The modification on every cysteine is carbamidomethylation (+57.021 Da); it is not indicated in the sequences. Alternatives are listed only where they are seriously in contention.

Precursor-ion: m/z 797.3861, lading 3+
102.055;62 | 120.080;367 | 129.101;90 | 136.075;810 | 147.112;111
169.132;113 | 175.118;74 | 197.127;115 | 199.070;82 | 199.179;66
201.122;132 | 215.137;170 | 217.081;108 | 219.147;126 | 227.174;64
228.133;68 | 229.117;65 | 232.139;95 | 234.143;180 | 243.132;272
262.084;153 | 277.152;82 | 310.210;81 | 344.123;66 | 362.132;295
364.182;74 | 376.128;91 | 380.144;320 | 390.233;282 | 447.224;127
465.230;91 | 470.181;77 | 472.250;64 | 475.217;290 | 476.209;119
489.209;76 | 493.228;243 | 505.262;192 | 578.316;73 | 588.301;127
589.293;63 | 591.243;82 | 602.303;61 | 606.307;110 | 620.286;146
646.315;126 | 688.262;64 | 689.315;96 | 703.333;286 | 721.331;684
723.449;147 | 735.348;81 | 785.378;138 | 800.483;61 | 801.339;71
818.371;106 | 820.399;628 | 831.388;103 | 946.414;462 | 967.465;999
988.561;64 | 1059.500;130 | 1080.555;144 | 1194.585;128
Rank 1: ESYLIESLNM[Oxidation]NLFVTDDGVSK
Posterior probability: 0.99
Also possible: -
PTMs: oxidation on M10; Formula: C104H164N24O38S; Calculated monoisotopic mass: 2389.1359 Da; Mass error: +0.2 ppm; Share of listed intensity explained: 74%; Cleavages seen: 15 of 20; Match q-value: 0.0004; Protein match: Ricin B lectin domain-containing protein (AXG93_4079s1000, A0A176VUP4); Protein positions: 290-310; Observed mass: 2389.136 Da; Order taken from the database: E1-S2, S7-M10, G18-V19
Marked peaks:
147.112  y1
234.143  y2
390.233  y4
505.262  y5
620.286  y6
721.331  y7
820.399  y8
967.465  y9
1080.555  y10
1194.585  y11
217.081  b2
380.144  b3
493.228  b4
606.307  b5
735.348  b6
129.101  y1-H2O
703.333  y7-H2O
589.293  y11-NH3++
199.070  b2-H2O
362.132  b3-H2O
475.217  b4-H2O
588.301  b5-H2O
102.055  a1
465.230  a4
578.316  a5
199.179  LI-CO internal
201.122  SL internal
215.137  IE-CO internal
227.174  LI internal
228.133  LN internal
243.132  IE internal
262.084  NM[Oxidation] internal
277.152  YL internal
364.182  SYL internal
376.128  NM[Oxidation]N internal
489.209  LNM[Oxidation]N internal
120.080  F immonium
136.075  Y immonium

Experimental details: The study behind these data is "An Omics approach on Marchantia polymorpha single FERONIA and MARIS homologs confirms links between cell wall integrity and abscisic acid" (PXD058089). Organism: Marchantia polymorpha. Thalli with rhizoids ground, urea/DTT extraction, chloroform-methanol precipitation, trypsin digest; pooled library SCX StageTip fractionation; EASY-nLC 1200 C18 nanoLC, Q Exactive Plus, data-dependent Top15 HCD. enzyme=trypsin. Measured on Q Exactive Plus (HCD).